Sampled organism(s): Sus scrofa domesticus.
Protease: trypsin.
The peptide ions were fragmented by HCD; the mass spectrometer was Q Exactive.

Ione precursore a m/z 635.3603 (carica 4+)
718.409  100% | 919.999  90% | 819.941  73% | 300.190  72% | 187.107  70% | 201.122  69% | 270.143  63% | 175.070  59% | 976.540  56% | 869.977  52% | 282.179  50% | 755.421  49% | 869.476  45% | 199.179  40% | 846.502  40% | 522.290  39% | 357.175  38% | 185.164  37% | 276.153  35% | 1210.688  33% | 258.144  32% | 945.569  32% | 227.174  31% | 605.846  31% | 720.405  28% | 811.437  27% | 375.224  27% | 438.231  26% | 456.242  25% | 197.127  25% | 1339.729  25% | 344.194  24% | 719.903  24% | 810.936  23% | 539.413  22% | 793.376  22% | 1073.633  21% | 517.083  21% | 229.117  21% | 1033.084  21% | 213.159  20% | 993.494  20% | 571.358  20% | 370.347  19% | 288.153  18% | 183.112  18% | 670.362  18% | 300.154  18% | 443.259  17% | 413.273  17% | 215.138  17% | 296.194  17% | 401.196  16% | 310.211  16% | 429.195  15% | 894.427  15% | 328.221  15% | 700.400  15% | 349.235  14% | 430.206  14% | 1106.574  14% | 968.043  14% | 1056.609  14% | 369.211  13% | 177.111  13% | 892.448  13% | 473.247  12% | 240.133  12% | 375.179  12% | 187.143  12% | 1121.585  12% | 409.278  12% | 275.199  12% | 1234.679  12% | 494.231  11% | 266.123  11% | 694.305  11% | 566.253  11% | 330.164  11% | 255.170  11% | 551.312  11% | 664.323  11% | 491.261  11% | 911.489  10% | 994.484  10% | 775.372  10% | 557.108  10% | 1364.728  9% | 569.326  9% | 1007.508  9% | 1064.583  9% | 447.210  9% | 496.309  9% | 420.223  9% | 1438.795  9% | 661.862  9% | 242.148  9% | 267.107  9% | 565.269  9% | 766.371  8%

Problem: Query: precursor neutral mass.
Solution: 2537.412 Da, the result of (m/z minus 1.00728) times 4.

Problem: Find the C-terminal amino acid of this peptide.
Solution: Lysine, symbol K.

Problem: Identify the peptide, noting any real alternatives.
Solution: SSISVILTVEAVEHQVKPVFVEK, 99%

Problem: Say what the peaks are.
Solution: 175.070 = b2; 183.112 = internal SI-18; 185.164 = internal VI-28; 187.107 = internal SV; 187.143 = internal LT-28; 197.127 = internal PV; 199.179 = internal IL-28; 201.122 = internal SI; 213.159 = internal VI; 215.138 = internal LT; 227.174 = internal IL; 229.117 = internal VE; 258.144 = y2-18; 266.123 = internal HQ; 267.107 = internal EH; 270.143 = b3-18; 276.153 = y2; 282.179 = internal ISV-18; 288.153 = b3; 300.154 = internal VEA; 300.190 = internal ISV; 310.211 = internal ILT-18; 328.221 = internal ILT; 330.164 = internal TVE; 344.194 = internal PVF; 357.175 = b4-18; 375.224 = y3; 413.273 = internal ISVI; 429.195 = internal EAVE; 456.242 = b5-18; 494.231 = internal VEHQ; 522.290 = y4; 569.326 = b6-18; 605.846 = y10^2+; 670.362 = y11^2+; 700.400 = y6-18; 718.409 = y6; 719.903 = y12^2+; 720.405 = y12^2+ 13C; 755.421 = y13^2+; 810.936 = y14-18^2+; 811.437 = y14-18^2+ 13C; 819.941 = y14^2+; 846.502 = y7; 869.476 = y15^2+; 869.977 = y15^2+ 13C; 911.489 = y16-17^2+; 919.999 = y16^2+; 945.569 = y8; 976.540 = y17^2+; 1033.084 = y18^2+; 1056.609 = y9-17; 1073.633 = y9; 1210.688 = y10; 1339.729 = y11; 1438.795 = y12

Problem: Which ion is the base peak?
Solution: You are looking at y6 at m/z 718.409, which corresponds to the last 6 residues (PVFVEK), charge 1+.

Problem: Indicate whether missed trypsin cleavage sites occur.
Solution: Zero missed sites.